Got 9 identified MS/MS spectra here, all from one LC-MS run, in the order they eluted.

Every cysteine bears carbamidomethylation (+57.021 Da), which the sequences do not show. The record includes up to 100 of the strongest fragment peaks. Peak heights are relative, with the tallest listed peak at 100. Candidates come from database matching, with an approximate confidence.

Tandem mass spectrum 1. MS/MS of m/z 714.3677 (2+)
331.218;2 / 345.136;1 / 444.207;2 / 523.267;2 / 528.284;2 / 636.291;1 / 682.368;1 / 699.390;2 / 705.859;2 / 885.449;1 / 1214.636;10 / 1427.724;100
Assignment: VDSAAVADAAPERR
Match confidence: fairly high
Other candidates: none close
Calculated monoisotopic mass: 1426.7165 Da; Bonds covered: 5 of 13; From protein: DctA-YdbH superfamily protein (CCNA_03665, A0A0H3CCS4); Organism: Caulobacter vibrioides; Stretches of unproven order: V1-A4, A7-D8, A9-E12
Ion assignments:
  331.218 y2
  444.207 b5
  528.284 y10^2
  682.368 y6-NH3
  699.390 y6
  705.859 prec-NH3^2
  885.449 y8
  1427.724 prec

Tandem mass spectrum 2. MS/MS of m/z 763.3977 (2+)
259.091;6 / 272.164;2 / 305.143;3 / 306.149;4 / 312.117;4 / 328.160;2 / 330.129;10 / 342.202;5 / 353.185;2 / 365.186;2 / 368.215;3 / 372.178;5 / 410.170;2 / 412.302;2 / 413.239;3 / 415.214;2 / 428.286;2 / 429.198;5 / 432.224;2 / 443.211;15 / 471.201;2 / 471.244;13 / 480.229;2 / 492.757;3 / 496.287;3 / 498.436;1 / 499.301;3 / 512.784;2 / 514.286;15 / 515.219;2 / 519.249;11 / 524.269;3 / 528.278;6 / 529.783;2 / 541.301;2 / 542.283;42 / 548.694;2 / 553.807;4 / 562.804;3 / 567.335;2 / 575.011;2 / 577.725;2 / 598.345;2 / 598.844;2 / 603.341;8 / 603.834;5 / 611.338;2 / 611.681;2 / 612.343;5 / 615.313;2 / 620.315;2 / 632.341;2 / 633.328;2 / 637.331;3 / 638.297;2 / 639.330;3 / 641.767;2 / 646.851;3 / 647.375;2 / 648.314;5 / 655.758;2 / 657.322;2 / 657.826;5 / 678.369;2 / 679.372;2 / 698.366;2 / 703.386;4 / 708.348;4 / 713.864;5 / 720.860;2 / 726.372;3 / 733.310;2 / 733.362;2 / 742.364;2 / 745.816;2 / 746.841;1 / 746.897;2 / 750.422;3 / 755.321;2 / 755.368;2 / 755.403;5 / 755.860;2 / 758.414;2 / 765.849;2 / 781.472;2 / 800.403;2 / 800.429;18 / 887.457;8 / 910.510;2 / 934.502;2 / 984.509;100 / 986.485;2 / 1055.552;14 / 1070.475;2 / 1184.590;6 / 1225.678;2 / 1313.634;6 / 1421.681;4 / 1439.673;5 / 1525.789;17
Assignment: VLEEAPSPALSAEGR
Match confidence: high
Other candidates: none close
Calculated monoisotopic mass: 1524.7784 Da; Bonds covered: 11 of 14; From protein: Biotin carboxylase (CCNA_01961, A0A0H3CAS3); Organism: Caulobacter vibrioides; Stretches of unproven order: A12-R15
Ion assignments:
  259.091 int(EE)
  312.117 int(EEA-H2O)
  330.129 int(EEA)
  342.202 b3
  353.185 int(APSP)
  372.178 int(LEE)
  432.224 y4
  443.211 int(LEEA)
  471.244 b4
  492.757 y10^2
  514.286 a5
  519.249 y5
  524.269 b5-H2O
  528.278 y11^2
  542.283 b5
  611.338 a6
  615.313 y6-NH3
  632.341 y6
  639.330 b6
  648.314 y13-H2O^2
  657.322 y13^2
  703.386 y7
  708.348 b7-H2O
  713.864 y14^2
  726.372 b7
  800.429 y8
  887.457 y9
  984.509 y10
  1055.552 y11
  1184.590 y12
  1313.634 y13
  1525.789 prec

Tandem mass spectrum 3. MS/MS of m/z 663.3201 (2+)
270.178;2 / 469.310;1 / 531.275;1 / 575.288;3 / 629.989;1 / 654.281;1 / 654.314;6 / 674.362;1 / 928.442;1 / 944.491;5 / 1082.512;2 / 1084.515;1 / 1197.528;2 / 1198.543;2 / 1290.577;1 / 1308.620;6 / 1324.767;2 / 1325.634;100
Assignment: KDGPCLMTFTR
Match confidence: fairly high
Other candidates: none close
Calculated monoisotopic mass: 1324.6268 Da; Bonds covered: 3 of 10; From protein: DUF2939 domain-containing protein (CCNA_00039, A0A0H3C4C3); Organism: Caulobacter vibrioides; Stretches of unproven order: G3-P4, C5-R11
Ion assignments:
  654.281 b6-NH3
  654.314 prec-H2O^2
  928.442 y7
  1082.512 y9
  1197.528 y10
  1325.634 prec

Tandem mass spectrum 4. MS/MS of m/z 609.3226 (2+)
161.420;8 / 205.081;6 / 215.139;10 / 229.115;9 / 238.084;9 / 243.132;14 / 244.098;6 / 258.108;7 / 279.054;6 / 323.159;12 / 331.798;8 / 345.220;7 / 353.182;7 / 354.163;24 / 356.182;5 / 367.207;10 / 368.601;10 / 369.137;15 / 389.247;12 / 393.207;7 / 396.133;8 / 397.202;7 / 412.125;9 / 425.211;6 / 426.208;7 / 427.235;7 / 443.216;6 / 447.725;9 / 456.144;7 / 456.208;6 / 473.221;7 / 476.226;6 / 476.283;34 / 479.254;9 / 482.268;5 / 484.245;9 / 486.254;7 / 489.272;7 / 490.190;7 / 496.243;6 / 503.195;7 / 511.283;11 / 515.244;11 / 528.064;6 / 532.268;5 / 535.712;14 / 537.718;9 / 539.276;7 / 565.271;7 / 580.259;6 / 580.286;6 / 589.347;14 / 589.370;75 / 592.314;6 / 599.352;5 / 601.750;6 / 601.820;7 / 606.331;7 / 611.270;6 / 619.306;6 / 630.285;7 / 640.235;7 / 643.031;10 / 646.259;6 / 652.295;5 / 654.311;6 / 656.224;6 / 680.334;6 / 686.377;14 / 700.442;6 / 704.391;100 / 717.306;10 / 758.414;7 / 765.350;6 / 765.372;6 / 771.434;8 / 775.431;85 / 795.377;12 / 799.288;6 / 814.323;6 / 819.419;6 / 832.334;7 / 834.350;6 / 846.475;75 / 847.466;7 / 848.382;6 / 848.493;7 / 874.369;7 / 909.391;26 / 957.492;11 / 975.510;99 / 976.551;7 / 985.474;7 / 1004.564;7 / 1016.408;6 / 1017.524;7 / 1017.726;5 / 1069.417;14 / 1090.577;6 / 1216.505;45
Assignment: EIEAADLSTLR
Match confidence: high
Other candidates: none close
Calculated monoisotopic mass: 1216.6299 Da; Bonds covered: 7 of 10; From protein: Molybdopterin converting factor, small subunit (moaD, A0A0H3C533); Organism: Caulobacter vibrioides; Stretches of unproven order: E1-I2, T9-R11
Ion assignments:
  215.139 a2
  243.132 b2
  258.108 int(AAD)
  354.163 b3-H2O
  389.247 y3
  425.211 b4-H2O
  443.216 b4
  476.283 y4
  479.254 y9-H2O^2
  496.243 b5-H2O
  589.370 y5
  611.270 b6-H2O
  686.377 y6-H2O
  704.391 y6
  758.414 y7-NH3
  775.431 y7
  846.475 y8
  957.492 y9-H2O
  975.510 y9

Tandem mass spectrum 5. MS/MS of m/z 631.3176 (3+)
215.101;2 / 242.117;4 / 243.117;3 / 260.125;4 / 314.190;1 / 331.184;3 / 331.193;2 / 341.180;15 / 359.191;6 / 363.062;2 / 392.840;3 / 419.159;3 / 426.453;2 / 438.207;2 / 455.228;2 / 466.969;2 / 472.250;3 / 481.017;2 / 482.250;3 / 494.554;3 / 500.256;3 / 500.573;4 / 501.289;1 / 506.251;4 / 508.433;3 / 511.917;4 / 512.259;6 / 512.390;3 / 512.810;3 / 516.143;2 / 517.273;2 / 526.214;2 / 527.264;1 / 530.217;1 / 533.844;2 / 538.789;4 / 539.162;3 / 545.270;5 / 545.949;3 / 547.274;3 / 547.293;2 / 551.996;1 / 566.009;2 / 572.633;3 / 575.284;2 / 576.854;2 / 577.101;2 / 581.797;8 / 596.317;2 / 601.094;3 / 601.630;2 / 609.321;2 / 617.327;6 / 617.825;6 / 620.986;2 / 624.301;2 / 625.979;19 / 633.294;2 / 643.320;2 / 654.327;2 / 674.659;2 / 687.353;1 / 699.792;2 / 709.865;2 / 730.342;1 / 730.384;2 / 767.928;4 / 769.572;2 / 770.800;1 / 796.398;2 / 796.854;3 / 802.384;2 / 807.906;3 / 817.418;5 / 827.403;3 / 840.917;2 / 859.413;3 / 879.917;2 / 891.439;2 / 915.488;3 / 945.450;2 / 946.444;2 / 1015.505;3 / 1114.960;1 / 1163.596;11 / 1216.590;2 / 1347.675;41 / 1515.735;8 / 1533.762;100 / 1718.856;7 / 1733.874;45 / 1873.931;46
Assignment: SATVWNASLNTRPFGDR
Match confidence: fairly high
Other candidates: none close
Calculated monoisotopic mass: 1890.9337 Da; Bonds covered: 7 of 16; From protein: TonB-dependent receptor (CCNA_00138, A0A0H3C625); Organism: Caulobacter vibrioides; Stretches of unproven order: S1-A2, S8-D16
Ion assignments:
  242.117 b3-H2O
  260.125 b3
  341.180 b4-H2O
  359.191 b4
  517.273 a5
  527.264 b5-H2O
  545.270 b5
  581.797 y10^2
  617.327 y11^2
  617.825 y11^2 M+1
  730.342 b7
  807.906 y14-H2O^2
  859.413 b16^2
  945.450 y8-NH3
  1216.590 y11-NH3
  1347.675 y12
  1515.735 y13-H2O
  1533.762 y13
  1733.874 y15

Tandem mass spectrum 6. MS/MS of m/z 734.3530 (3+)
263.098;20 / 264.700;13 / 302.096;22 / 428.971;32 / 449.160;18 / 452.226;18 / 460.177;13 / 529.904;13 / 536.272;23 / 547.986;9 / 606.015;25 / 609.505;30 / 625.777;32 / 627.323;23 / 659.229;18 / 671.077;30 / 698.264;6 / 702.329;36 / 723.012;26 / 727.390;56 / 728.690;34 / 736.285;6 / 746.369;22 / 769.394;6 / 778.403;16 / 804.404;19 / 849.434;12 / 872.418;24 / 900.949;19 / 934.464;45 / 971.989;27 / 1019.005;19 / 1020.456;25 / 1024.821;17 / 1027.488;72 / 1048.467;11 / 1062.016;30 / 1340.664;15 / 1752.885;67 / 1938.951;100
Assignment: FDADGNEISDFVLNKPEYK
Match confidence: fairly high
Other candidates: none close
Calculated monoisotopic mass: 2200.0324 Da; Bonds covered: 6 of 18; From protein: 3-isopropylmalate dehydratase small subunit (leuD, B8GY65); Organism: Caulobacter vibrioides; Stretches of unproven order: G5-L13, N14-K15, P16-K19
Ion assignments:
  263.098 b2
  302.096 int(DAD)
  449.160 b4
  536.272 y4
  728.690 prec-NH3^3
  778.403 y6
  934.464 y16^2
  1027.488 y18^2
  1752.885 y15
  1938.951 y17

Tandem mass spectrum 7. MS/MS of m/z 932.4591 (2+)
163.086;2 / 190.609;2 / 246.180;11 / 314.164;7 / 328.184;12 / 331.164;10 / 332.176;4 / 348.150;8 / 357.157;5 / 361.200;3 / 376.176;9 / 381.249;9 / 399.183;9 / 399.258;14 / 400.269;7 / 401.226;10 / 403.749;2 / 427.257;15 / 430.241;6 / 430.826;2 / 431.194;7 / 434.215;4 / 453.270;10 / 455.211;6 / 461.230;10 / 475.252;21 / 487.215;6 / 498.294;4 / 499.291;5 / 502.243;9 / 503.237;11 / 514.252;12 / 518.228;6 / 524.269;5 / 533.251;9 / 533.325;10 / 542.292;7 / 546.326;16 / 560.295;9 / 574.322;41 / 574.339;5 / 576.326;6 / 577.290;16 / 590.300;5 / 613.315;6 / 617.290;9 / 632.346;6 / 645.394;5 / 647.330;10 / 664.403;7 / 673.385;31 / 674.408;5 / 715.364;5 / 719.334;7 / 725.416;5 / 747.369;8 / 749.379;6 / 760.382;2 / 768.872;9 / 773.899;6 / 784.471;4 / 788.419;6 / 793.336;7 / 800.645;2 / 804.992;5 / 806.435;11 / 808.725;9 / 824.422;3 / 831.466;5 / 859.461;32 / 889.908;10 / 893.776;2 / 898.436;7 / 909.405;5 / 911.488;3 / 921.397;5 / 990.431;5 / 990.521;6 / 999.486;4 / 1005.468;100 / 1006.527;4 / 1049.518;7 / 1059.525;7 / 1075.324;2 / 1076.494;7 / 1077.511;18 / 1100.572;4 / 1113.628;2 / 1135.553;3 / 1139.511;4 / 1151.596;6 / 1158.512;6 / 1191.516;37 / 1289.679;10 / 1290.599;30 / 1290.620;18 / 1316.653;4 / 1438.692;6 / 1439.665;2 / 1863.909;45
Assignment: IDVVFVDAPCTGAGTWR
Match confidence: high
Other candidates: none close
Calculated monoisotopic mass: 1862.8985 Da; Bonds covered: 9 of 16; From protein: tRNA/rRNA methyltransferase (CCNA_01691, A0A0H3C8K3); Organism: Caulobacter vibrioides; Stretches of unproven order: I1-V3, P9-T11, A13-T15, W16-R17
Ion assignments:
  328.184 b3
  361.200 y2
  399.258 a4
  427.257 b4
  502.243 y4-NH3
  503.237 y9^2
  574.322 b5
  590.300 y5
  647.330 y6
  673.385 b6
  719.334 y13^2
  768.872 y14^2
  788.419 b7
  831.466 a8
  859.461 b8
  1005.468 y9
  1076.494 y10
  1191.516 y11
  1290.599 y12
  1863.909 prec

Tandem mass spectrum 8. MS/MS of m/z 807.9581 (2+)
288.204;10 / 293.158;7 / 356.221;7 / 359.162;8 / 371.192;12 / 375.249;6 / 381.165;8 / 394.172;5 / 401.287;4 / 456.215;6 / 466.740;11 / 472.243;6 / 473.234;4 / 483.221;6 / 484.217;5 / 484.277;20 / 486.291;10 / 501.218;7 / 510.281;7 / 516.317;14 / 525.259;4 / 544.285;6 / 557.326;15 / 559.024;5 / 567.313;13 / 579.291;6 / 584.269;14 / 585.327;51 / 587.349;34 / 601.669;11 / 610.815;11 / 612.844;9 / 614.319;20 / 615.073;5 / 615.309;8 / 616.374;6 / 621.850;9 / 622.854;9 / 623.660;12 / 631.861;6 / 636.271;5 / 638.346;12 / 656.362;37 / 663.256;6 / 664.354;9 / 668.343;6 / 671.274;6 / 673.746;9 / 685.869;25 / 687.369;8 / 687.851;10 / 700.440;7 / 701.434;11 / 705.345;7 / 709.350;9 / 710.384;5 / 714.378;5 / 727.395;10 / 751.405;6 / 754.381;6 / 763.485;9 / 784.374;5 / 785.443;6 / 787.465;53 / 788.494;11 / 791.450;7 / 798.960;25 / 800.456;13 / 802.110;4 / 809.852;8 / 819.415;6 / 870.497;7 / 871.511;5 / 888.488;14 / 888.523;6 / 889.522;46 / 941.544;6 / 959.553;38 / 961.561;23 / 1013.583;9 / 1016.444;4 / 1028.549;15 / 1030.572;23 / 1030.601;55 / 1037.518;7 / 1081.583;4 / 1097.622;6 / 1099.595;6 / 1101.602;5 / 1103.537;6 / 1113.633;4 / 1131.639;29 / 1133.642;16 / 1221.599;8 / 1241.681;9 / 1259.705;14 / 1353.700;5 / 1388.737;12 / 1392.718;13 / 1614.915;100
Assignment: IIEQTAATSLADILR
Match confidence: high
Other candidates: none close
Calculated monoisotopic mass: 1613.8988 Da; Bonds covered: 13 of 14; From protein: TonB-dependent receptor (CCNA_00028, A0A0H3C5S7); Organism: Caulobacter vibrioides; Stretches of unproven order: L14-R15
Ion assignments:
  288.204 y2
  356.221 b3
  371.192 int(IEQ)
  401.287 y3
  472.243 int(IEQT)
  484.277 b4
  516.317 y4
  557.326 y11-H2O^2
  567.313 b5-H2O
  585.327 b5
  587.349 y5
  621.850 y12-NH3^2
  638.346 b6-H2O
  656.362 b6
  685.869 y13-H2O^2
  700.440 y6
  710.384 b7-NH3
  727.395 b7
  751.405 y14^2
  787.465 y7
  798.960 prec-H2O^2
  870.497 y8-H2O
  888.523 y8
  941.544 y9-H2O
  959.553 y9
  1028.549 b10
  1030.601 y10
  1081.583 b11-H2O
  1099.595 b11
  1113.633 y11-H2O
  1131.639 y11
  1241.681 y12-H2O
  1259.705 y12
  1388.737 y13
  1614.915 prec

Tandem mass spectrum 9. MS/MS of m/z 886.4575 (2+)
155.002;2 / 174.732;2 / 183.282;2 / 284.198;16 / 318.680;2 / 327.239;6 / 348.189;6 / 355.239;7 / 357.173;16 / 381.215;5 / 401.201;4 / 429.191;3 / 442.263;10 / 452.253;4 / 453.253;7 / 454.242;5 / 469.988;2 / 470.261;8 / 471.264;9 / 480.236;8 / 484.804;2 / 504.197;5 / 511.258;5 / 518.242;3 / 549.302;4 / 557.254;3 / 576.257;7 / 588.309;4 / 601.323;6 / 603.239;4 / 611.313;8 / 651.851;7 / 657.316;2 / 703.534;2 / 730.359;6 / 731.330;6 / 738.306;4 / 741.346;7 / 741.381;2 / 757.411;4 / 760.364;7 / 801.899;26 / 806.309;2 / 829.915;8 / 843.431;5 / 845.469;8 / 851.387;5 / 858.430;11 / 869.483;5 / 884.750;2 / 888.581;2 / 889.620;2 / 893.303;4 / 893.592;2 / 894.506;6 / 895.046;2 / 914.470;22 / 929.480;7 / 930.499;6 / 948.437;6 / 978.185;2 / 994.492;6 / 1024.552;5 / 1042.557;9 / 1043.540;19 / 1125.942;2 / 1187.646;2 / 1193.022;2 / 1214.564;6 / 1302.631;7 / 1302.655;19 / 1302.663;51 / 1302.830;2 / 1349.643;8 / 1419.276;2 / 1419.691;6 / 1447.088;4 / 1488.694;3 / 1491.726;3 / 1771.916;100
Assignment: IGLADPYGAALYAWYK
Match confidence: fairly high
Other candidates: none close
Calculated monoisotopic mass: 1770.8981 Da; Bonds covered: 7 of 15; From protein: Cysteine synthase (CCNA_01493, A0A0H3C9I7); Organism: Caulobacter vibrioides; Stretches of unproven order: G2-L3, P6-A9, Y12-K16
Ion assignments:
  284.198 b3
  327.239 a4
  355.239 b4
  442.263 a5
  452.253 b5-H2O
  470.261 b5
  549.302 b6-H2O
  730.359 y5
  829.915 y15^2
  843.431 y6
  858.430 b9
  914.470 y7
  929.480 b10
  1024.552 b11-H2O
  1042.557 b11
  1302.655 y11
  1488.694 y13
  1771.916 prec

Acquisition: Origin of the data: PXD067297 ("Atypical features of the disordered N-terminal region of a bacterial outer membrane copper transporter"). Taxonomy: Caulobacter vibrioides NA1000. The sample: strain: NA1000; medium: PYE. Enzymatic digestion was performed using trypsin. Acquisition was done on timsTOF Pro.